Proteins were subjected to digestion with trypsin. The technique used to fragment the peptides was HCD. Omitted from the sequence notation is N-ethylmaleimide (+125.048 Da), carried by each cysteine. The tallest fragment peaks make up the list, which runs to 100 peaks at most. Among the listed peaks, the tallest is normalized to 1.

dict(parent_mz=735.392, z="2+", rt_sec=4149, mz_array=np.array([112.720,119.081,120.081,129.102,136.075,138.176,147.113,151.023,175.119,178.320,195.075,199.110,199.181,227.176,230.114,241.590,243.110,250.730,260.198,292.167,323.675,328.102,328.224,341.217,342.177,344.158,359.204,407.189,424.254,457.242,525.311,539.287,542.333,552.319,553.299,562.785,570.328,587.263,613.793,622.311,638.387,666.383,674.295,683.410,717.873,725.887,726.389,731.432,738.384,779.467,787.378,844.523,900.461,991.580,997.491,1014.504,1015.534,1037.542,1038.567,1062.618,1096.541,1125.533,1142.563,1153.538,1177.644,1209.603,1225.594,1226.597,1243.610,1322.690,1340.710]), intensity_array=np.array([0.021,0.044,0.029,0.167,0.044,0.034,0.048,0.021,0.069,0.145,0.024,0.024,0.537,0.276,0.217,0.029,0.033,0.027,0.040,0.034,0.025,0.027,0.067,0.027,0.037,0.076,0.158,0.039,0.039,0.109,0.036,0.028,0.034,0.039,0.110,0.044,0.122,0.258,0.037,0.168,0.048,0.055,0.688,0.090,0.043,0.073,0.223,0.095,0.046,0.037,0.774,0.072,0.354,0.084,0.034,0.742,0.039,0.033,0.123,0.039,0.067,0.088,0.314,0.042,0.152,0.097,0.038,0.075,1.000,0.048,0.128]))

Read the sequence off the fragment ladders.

The precursor is at m/z 735.392, its charge is 2+, and its neutral mass is 1468.769 Da.

y series, reading in from the C-terminus, initial value water plus a proton (19.018):
y1 175.119: +156.101 = R
y3 359.204: +184.085 = possibly P + S
y4 587.263: +228.059 = C(+125.05)
y5 674.295: +87.032 = S
y6 787.378: +113.083 = L/I
y7 900.461: +113.083 = L/I
y8 1014.504: +114.043 = N
y9 1142.563: +128.059 = Q
y10 1243.610: +101.047 = T
Between the last y ion and the whole peptide (MH+): 226.17 = a mass that would fit L/I + L/I

b series (read from the N-terminus; start 1.007, a proton):
b2 227.176: +226.169 = a mass that would fit L/I + L/I
b3 328.224: +101.048 = T
b5 570.328: +242.104 = possibly N + Q
b6 683.410: +113.082 = L/I

Together the steps give [226.169 Da]TQNLLSC[184.085 Da]R, with each open stretch written as its mass. Mass does not tell L from I, so L stands for either.

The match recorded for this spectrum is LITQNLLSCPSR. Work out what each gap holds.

The gap of 226.169 is LI, calculated 226.168.
The gap of 184.085 is PS, calculated 184.085.
Total: 1468.771 Da calculated, 1468.769 Da from the precursor.

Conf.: firm
What each peak is: 175.119 y1 | 359.204 y3 | 587.263 y4 | 674.295 y5 | 787.378 y6 | 900.461 y7 | 1014.504 y8 | 1142.563 y9 | 1243.610 y10 | 622.311 y10²⁺ | 227.176 b2 | 328.224 b3 | 570.328 b5 | 683.410 b6 | 342.177 y3-NH3 | 1125.533 y9-NH3 | 562.785 y9-H2O²⁺ | 1225.594 y10-H2O | 613.793 y10-NH3²⁺ | 552.319 b5-H2O | 553.299 b5-NH3 | 666.383 b6-NH3 | 779.467 b7-NH3 | 199.181 a2 | 542.333 a5 | 726.389 parent-H2O²⁺ | 230.114 int. TQ | 243.110 int. QN | 341.217 int. NLL | 344.158 int. TQN | 457.242 int. ITQN